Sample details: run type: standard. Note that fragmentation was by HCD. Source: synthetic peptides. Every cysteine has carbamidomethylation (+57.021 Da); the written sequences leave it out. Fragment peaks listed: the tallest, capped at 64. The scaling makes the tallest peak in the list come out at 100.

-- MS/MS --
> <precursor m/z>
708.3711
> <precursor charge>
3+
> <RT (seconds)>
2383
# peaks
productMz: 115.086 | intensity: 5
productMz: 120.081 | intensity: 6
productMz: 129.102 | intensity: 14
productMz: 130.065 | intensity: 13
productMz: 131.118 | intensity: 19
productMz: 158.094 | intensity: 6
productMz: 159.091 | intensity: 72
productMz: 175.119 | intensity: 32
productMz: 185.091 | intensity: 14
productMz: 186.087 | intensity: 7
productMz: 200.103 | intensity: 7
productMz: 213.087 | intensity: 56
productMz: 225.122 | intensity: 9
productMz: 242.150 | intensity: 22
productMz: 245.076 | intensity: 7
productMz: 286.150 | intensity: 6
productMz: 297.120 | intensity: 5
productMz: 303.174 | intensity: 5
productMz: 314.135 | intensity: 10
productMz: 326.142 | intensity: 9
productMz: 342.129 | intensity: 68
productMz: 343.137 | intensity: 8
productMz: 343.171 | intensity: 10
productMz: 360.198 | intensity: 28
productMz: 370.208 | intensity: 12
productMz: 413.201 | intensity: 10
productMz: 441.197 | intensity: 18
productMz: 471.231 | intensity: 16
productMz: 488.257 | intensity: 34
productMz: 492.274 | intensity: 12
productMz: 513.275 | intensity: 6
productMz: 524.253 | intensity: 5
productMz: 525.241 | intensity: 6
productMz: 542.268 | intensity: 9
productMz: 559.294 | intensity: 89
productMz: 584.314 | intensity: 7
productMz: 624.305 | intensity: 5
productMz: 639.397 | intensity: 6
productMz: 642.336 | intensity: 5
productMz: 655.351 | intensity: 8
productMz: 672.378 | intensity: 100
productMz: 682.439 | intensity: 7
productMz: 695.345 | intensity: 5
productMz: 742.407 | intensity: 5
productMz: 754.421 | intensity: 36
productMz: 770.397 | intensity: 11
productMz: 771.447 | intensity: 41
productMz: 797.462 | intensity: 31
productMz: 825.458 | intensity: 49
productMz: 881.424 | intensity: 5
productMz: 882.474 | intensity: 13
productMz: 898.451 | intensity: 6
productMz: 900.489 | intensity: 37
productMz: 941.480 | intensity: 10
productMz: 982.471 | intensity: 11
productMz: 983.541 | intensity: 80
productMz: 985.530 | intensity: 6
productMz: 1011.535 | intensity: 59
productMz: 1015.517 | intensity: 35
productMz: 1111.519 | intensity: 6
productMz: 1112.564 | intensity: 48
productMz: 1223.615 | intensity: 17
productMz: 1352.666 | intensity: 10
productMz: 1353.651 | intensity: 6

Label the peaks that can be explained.
m/z 158.094: y1-17
m/z 159.091: imm. W
m/z 175.119: y1
m/z 185.091: PD-28 internal
m/z 186.087: QG internal
m/z 200.103: AQ internal
m/z 213.087: PD internal
m/z 225.122: b2-17
m/z 242.150: b2
m/z 245.076: DE internal
m/z 286.150: y2-17
m/z 303.174: y2
m/z 342.129: PDE internal
m/z 343.171: y3-17
m/z 360.198: y3
m/z 370.208: b3
m/z 441.197: PDEV internal
m/z 471.231: y4-17
m/z 488.257: y4
m/z 513.275: QLRD internal
m/z 542.268: y5-17
m/z 559.294: y5
m/z 639.397: b5
m/z 655.351: y6-17
m/z 672.378: y6
m/z 754.421: b6
m/z 771.447: y7
m/z 797.462: a7
m/z 825.458: b7
m/z 900.489: y8
m/z 941.480: y16^2
m/z 983.541: a8
m/z 1011.535: b8
m/z 1015.517: y9
m/z 1112.564: y10
m/z 1223.615: b10
m/z 1352.666: b11

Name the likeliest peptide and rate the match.
LQQLRDAWPDEVLAQGQR (prob. 99%)

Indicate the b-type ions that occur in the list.
b2, b3, b5, b6, b7, b8, b10 and b11.

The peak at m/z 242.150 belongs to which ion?
For m/z 242.150, the assignment is b2: the first 2 residues (LQ), charge 1+.